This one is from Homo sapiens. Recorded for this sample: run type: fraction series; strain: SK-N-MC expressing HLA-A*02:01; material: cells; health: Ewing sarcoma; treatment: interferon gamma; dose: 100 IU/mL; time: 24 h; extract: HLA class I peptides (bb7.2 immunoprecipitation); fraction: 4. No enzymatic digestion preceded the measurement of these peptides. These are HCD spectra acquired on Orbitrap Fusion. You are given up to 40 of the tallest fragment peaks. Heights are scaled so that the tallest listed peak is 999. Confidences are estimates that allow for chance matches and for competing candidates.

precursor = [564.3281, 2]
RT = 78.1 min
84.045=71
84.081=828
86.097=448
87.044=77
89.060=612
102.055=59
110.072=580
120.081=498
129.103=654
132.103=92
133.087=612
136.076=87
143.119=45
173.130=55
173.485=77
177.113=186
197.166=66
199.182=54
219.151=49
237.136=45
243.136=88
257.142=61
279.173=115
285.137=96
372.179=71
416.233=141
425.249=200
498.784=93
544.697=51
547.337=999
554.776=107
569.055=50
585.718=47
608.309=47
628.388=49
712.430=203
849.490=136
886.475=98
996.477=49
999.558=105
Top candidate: KLEELVHFL
Posterior probability: 99%
Next best: n/a
Molecular formula: C54H86N12O14
Precursor mass error: +2.7 ppm
Taxon: Homo sapiens
Precursor neutral mass: 1126.642 Da
Order not fixed by the main ion series: L5-V6
Assignments: imm E-H2O = 84.045 | imm K-NH3 = 84.081 | imm L/I = 86.097 | imm E = 102.055 | imm H = 110.072 | imm F = 120.081 | y1 = 132.103 | y2 = 279.173 | LEE internal = 372.179 | y3 = 416.233 | b7^2 = 425.249 | b8^2 = 498.784 | y5 = 628.388 | b6 = 712.430 | b7 = 849.490 | y7 = 886.475 | y8 = 999.558